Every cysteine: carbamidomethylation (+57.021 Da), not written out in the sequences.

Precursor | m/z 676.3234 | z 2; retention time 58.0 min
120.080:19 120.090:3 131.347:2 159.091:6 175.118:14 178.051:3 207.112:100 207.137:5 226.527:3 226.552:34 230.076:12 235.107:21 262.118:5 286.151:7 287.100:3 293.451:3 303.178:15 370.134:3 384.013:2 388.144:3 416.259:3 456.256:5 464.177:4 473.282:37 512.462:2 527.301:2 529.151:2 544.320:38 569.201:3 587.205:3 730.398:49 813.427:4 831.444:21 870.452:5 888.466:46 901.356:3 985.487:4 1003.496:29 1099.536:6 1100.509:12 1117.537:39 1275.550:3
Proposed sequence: SFNDGTWAGIQR
Confidence in the match: confident
Runners-up: none
Modified residues: none | Chemical formula: C59H86N18O19 | Theoretical neutral mass: 1350.6317 Da | Intensity explained: 86%
Peak annotations: 120.080 Imm-F | 159.091 Imm-W | 175.118 y1 | 207.112 a2 | 230.076 ND internal | 235.107 b2 | 262.118 FN internal | 286.151 y2-NH3 | 287.100 NDG internal | 303.178 y2 | 388.144 NDGT internal | 416.259 y3 | 456.256 y4-NH3 | 464.177 b4 | 473.282 y4 | 544.320 y5 | 730.398 y6 | 813.427 y7-H2O | 831.444 y7 | 870.452 y8-H2O | 888.466 y8 | 985.487 y9-H2O | 1003.496 y9 | 1100.509 y10-NH3 | 1117.537 y10

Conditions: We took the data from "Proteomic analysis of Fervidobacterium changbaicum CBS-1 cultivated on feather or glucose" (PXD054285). The sample analysed here came from Fervidobacterium changbaicum. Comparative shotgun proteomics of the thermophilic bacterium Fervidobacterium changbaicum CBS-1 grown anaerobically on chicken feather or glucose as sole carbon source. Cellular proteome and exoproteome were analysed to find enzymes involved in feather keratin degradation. Recorded for this sample: strain: CBS-1; genome: CP026721. The protease here was trypsin. Spectrometer: Orbitrap Exploris 480.